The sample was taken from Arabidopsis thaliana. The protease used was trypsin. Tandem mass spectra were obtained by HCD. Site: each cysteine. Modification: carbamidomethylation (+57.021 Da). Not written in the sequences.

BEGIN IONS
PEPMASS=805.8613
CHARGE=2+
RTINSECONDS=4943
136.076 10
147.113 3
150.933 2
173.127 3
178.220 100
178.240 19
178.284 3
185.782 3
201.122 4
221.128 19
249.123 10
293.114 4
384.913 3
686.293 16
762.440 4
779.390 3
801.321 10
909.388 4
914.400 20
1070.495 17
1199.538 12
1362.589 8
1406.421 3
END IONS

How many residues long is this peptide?
Its length is 13 residues.

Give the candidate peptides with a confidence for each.
TFYEGVIDSYCTR, probability 99%

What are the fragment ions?
686.29	y5
801.32	y6
914.40	y7
1070.50	y9
1199.54	y10
1362.59	y11
249.12	b2
221.13	a2
293.11	int. YE
136.08	Y immonium